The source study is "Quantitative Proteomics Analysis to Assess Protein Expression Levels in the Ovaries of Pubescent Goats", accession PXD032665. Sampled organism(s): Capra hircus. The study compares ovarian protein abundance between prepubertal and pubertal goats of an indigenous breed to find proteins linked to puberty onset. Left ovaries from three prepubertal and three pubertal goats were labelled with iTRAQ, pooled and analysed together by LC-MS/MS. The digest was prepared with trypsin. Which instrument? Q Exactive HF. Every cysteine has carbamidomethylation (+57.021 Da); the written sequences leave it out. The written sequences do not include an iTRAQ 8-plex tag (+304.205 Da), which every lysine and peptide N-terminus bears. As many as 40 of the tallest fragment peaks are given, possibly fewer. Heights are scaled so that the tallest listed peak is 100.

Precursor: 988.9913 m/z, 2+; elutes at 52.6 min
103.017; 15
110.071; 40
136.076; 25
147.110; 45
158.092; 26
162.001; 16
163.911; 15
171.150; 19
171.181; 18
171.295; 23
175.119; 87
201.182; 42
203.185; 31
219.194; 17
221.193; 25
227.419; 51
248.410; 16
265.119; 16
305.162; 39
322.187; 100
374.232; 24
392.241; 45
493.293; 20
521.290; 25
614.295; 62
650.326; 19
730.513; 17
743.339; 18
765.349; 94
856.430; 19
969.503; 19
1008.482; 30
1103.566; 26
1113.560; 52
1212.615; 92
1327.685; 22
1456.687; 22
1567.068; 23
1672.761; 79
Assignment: SEEDVGSLIEYEFR, probability 0.99
Modified residues: only the fixed ones
Explained intensity: 60%
Bonds covered: 11 of 13
Measured neutral mass: 1975.968 Da
Residues the ladder does not order: G6-S7, Y11-E12
Fragment assignments: {"Imm-Y": 136.08, "y1-NH3": 158.09, "y1": 175.12, "y2-NH3": 305.16, "y2": 322.19, "b1": 392.24, "a2": 493.29, "b2": 521.29, "y4": 614.30, "b3": 650.33, "y5": 743.34, "b4": 765.35, "y6": 856.43, "y7": 969.50, "b7": 1008.48, "b8-H2O": 1103.57, "y9": 1113.56, "y10": 1212.62, "y12": 1456.69}